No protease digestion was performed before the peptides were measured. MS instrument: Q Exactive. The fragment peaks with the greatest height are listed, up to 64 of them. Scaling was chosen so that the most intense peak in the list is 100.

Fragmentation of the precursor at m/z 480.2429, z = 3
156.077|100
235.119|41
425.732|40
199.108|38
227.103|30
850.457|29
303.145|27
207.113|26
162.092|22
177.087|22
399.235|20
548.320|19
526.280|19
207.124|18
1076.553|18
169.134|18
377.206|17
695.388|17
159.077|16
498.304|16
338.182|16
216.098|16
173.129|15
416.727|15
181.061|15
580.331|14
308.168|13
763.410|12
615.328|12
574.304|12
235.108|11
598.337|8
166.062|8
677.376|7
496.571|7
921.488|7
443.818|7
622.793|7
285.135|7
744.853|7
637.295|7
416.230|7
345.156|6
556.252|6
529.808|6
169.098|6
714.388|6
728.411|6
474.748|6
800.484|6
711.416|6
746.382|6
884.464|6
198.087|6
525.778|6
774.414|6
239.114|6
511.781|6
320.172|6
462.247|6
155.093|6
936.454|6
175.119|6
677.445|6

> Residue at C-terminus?
Histidine (H)

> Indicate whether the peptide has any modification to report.
Negative.

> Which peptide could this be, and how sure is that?
* FSQPEPHTVLFH (prob. 99%)

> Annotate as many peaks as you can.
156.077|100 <y(1)>
235.119|41 <?>
425.732|40 <y(7)^2+>
199.108|38 <?>
227.103|30 <?>
850.457|29 <y(7)>
303.145|27 <y(2)>
207.113|26 <a(2)>
162.092|22 <?>
177.087|22 <?>
399.235|20 <?>
548.320|19 <int PHTVL>
526.280|19 <?>
207.124|18 <?>
1076.553|18 <y(9)>
169.134|18 <?>
377.206|17 <y(6)^2+>
695.388|17 <int PHTVLF>
159.077|16 <?>
498.304|16 <?>
338.182|16 <int HTV>
216.098|16 <?>
173.129|15 <?>
416.727|15 <y(7)-H2O^2+>
181.061|15 <?>
580.331|14 <?>
308.168|13 <?>
763.410|12 <?>
615.328|12 <?>
574.304|12 <?>
235.108|11 <b(2)>
598.337|8 <y(5)-H2O>
166.062|8 <?>
677.376|7 <?>
496.571|7 <?>
921.488|7 <?>
443.818|7 <?>
622.793|7 <?>
285.135|7 <y(2)-H2O>
744.853|7 <?>
637.295|7 <?>
416.230|7 <y(3)>
345.156|6 <b(3)-H2O>
556.252|6 <?>
529.808|6 <?>
169.098|6 <?>
714.388|6 <?>
728.411|6 <?>
474.748|6 <?>
800.484|6 <?>
711.416|6 <?>
746.382|6 <?>
884.464|6 <?>
198.087|6 <?>
525.778|6 <?>
774.414|6 <?>
239.114|6 <?>
511.781|6 <?>
320.172|6 <int HTV-H2O>
462.247|6 <?>
155.093|6 <?>
936.454|6 <?>
175.119|6 <?>
677.445|6 <?>

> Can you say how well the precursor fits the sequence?
The computed m/z is 480.2420; the error is therefore +1.9 ppm.

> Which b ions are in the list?
b2.

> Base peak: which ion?
Ion y(1) is the peak at m/z 156.077: the last residue (H), charge 1+.

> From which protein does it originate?
Semaphorin-7A (Sema7a, Q9QUR8, Mus musculus), residues 66 to 77.